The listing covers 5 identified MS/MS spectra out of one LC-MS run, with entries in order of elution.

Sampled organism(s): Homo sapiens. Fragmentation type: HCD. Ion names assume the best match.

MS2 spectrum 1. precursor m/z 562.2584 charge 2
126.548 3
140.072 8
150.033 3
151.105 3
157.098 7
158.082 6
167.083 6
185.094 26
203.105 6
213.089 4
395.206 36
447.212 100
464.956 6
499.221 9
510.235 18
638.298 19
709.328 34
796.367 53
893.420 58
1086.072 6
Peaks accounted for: 395.206 = y3, 510.235 = y4, 638.298 = y5, 709.328 = y6, 796.367 = y7, 893.420 = y8, 447.212 = y8(2+), 213.089 = b2-H2O, 203.105 = a2, 157.098 = int. PS-CO, 167.083 = int. PS-H2O, 185.094 = int. PS, 499.221 = int. PSAQD
Top candidate: Q[Deamidated]TPSAQDYGR
Assignment confidence: secure
Not ruled out: n/a
Modifications: deamidation on Q1
Calculated mass: 1122.4942 Da
Precursor error: +7.2 ppm
Species: Homo sapiens

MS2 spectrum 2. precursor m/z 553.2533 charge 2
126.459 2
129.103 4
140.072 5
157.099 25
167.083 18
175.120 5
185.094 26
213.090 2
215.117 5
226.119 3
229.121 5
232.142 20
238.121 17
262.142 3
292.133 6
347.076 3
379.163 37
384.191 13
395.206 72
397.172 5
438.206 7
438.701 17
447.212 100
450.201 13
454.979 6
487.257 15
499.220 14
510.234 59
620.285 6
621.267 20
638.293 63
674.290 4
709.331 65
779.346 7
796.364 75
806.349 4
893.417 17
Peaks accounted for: 175.120 = y1, 232.142 = y2, 395.206 = y3, 510.234 = y4, 638.293 = y5, 709.331 = y6, 796.364 = y7, 893.417 = y8, 447.212 = y8(2+), 213.090 = b2, 397.172 = b4, 215.117 = y2-NH3, 620.285 = y5-H2O, 621.267 = y5-NH3, 438.206 = y8-H2O(2+), 438.701 = y8-NH3(2+), 292.133 = b3-H2O, 379.163 = b4-H2O, 450.201 = b5-H2O, 185.094 = a2, 384.191 = int. PSAQ, 499.220 = int. PSAQD
Top candidate: [Gln->pyro-Glu]-QTPSAQDYGR
Assignment confidence: secure
Not ruled out: n/a
Modifications: cyclisation to pyroglutamate on the N-terminus
Calculated mass: 1104.4836 Da
Precursor error: +7.6 ppm
Species: Homo sapiens

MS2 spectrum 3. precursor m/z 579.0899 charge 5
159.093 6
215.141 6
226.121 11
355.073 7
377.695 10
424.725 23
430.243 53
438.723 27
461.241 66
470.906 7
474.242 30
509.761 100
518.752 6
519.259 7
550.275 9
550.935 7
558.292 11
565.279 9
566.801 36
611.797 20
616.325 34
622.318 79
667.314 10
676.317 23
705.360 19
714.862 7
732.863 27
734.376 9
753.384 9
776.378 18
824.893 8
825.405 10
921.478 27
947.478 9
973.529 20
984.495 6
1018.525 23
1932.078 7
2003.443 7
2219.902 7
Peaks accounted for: 430.243 = y4, 616.325 = y5, 753.384 = y6, 921.478 = y8, 461.241 = y8(2+), 518.752 = y9(2+), 611.797 = y10(2+), 676.317 = y11(2+), 732.863 = y12(2+), 776.378 = y13(2+), 550.275 = y14(3+), 438.723 = b8(2+), 947.478 = b9, 474.242 = b9(2+), 1018.525 = b10, 509.761 = b10(2+), 558.292 = b11(2+), 622.318 = b12(2+), 667.314 = y11-H2O(2+), 705.360 = b14-H2O(2+), 226.121 = int. PQ, 159.093 = W immonium
Top candidate: LDRPEGAHAAPQPSLEWDPAHWPTGR
Assignment confidence: secure
Not ruled out: n/a
Modifications: none
Calculated mass: 2890.3899 Da
Precursor error: +8.0 ppm
Species: Homo sapiens

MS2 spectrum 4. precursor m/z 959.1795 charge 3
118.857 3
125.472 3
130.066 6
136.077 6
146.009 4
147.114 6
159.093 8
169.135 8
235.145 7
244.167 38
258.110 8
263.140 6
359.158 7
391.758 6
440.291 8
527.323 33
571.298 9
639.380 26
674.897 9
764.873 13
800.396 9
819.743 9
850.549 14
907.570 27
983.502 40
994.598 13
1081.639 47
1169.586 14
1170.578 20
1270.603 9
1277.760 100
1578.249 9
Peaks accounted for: 147.114 = y1, 244.167 = y2, 440.291 = y4, 527.323 = y5, 850.549 = y8, 907.570 = y9, 994.598 = y10, 1081.639 = y11, 1277.760 = y13, 639.380 = y13(2+), 674.897 = y14(2+), 263.140 = b2, 983.502 = b10, 1169.586 = b11, 235.145 = a2, 258.110 = int. QE, 359.158 = int. TQE, 136.077 = Y immonium, 159.093 = W immonium
Top candidate: YVAAGHAELAWTQEAPVSSGPLLSPVPK
Assignment confidence: secure
Not ruled out: n/a
Modifications: none
Calculated mass: 2874.4916 Da
Precursor error: +8.7 ppm
Species: Homo sapiens

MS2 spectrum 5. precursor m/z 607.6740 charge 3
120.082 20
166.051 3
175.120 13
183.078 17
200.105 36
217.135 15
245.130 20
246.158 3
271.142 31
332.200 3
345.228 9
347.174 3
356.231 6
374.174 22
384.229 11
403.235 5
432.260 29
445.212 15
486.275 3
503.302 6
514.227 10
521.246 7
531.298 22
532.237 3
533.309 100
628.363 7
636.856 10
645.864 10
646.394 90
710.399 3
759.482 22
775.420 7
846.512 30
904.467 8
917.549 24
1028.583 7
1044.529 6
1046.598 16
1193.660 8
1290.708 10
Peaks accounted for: 175.120 = y1, 246.158 = y2, 345.228 = y3, 432.260 = y4, 533.309 = y5, 646.394 = y6, 759.482 = y7, 846.512 = y8, 917.549 = y9, 1046.598 = y10, 1193.660 = y11, 1290.708 = y12, 645.864 = y12(2+), 200.105 = b2, 271.142 = b3, 384.229 = b4, 531.298 = b5, 775.420 = b7, 904.467 = b8, 1028.583 = y10-H2O, 636.856 = y12-H2O(2+), 710.399 = y13-H2O(2+), 183.078 = b2-NH3, 1044.529 = b10-H2O, 356.231 = a4, 503.302 = a5, 217.135 = int. FP-CO, 245.130 = int. FP, 332.200 = int. ALF, 374.174 = int. PFE, 445.212 = int. PFEA, 521.246 = int. FPFE, 120.082 = F immonium
Top candidate: AQALFPFEASLLTSVAR
Assignment confidence: secure
Not ruled out: n/a
Modifications: none
Calculated mass: 1819.9832 Da
Precursor error: +9.3 ppm
Species: Homo sapiens